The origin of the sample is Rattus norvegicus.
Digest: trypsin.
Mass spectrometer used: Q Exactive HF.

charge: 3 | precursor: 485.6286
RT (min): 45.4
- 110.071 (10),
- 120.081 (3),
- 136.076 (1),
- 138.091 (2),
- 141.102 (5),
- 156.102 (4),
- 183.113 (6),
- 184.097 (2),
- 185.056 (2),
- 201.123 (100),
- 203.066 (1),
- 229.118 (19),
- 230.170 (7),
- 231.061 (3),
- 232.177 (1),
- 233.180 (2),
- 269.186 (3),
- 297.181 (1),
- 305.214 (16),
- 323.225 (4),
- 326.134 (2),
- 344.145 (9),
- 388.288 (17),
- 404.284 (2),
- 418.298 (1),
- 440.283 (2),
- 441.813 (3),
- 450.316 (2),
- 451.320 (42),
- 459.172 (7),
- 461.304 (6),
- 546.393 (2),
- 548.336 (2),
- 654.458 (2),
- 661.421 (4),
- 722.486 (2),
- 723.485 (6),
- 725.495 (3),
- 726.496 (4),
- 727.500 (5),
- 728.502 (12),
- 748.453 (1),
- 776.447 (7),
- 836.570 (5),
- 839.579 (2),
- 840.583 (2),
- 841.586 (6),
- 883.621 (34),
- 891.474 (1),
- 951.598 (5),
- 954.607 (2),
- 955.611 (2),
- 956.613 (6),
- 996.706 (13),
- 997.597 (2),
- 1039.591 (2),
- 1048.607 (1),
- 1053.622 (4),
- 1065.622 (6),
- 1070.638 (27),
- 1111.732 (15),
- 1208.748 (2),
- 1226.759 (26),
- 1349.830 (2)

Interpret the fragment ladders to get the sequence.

Precursor record: m/z 485.6286 | charge 3+ | neutral mass 1453.864 Da.

y series | from C-terminus | start H2O + H+ (19.018):
y1 451.320: +432.302 = K(+304.21)
y2 883.621: +432.301 = K(+304.21)
y3 996.706: +113.085 = L/I
y4 1111.732: +115.026 = D
y5 1226.759: +115.027 = D
Interval from the last y ion to the full peptide (MH+): 228.11 = a gap, perhaps D + L/I, or E + V, or M + P

Stepping through the b ions from the N-terminus, beginning from a proton (1.007):
b2 229.118: +228.111 = a gap, perhaps D + L/I, or E + V, or M + P
b3 344.145: +115.027 = D
b4 459.172: +115.027 = D
From the last b ion up to MH+ less water: 977.69 = an unread stretch

These singly charged ions give only part of the sequence: <228.111>DDLK[+304.2071]K[+304.2071]. Each L may be isoleucine.

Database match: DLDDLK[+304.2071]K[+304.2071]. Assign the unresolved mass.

DL accounts for the 228.111 gap (calc. 228.111).
Its calculated mass is 1453.864 Da, and the precursor gives 1453.864.

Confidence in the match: very likely
Peak identities:
y1 +K[+304.2071]	451.320
y2 +K[+304.2071]	883.621
y3 +L	996.706
y4 +D	1111.732
y5 +D	1226.759
b2 +DL	229.118
b3 +D	344.145
b4 +D	459.172
y5-18	1208.748
y6-18^2	661.421
b3-18	326.134
a2	201.123
int DD-28	203.066
int DD	231.061
int LK[+304.2071]	546.393
int DDLK[+304.2071]	776.447
cleaved tag	305.214